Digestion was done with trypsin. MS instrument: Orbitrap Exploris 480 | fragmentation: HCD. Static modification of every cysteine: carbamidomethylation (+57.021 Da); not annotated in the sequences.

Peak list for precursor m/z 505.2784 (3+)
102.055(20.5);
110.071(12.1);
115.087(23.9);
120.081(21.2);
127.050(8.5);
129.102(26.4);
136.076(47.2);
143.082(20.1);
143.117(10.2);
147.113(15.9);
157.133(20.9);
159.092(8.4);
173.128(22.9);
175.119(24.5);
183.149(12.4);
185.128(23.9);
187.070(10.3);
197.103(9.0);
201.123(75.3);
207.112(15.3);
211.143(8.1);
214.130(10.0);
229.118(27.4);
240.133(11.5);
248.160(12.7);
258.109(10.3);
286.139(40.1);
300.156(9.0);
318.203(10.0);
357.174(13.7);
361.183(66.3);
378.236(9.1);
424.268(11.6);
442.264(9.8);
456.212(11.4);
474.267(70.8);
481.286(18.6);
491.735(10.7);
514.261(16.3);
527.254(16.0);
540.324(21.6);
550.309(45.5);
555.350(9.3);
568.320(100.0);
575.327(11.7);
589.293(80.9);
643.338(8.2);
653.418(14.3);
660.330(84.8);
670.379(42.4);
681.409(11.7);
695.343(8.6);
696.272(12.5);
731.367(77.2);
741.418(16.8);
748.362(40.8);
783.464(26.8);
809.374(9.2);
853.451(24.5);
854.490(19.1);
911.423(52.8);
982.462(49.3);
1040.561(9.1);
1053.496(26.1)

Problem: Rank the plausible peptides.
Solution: VEKLEALAADLGER
Estimated confidence: confident

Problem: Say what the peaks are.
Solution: 102.055: immonium E; 115.087: internal-AA-28; 143.082: internal-AA; 157.133: internal-AL-28; 175.119: y1; 185.128: internal-AL; 187.070: internal-AD; 201.123: a2; 229.118: b2; 258.109: internal-AAD; 286.139: internal-DLG; 300.156: internal-ADL; 357.174: internal-ADLG; 361.183: y3; 442.264: internal-KLEA; 474.267: y4; 514.261: y10-17^2+; 568.320: b11-18^2+; 589.293: y5; 660.330: y6; 670.379: b6; 731.367: y7; 783.464: b7; 854.490: b8; 1040.561: b10
Apparently also in the isolation window: GRPIGSIGDLAAYSFHETK (4+, m/z 505.51): 147.113: y1; 214.130: b2; 248.160: y2; 424.268: b4; 481.286: b5; 748.362: y6; 853.451: b9; 911.423: y7; 982.462: y8; 1053.496: y9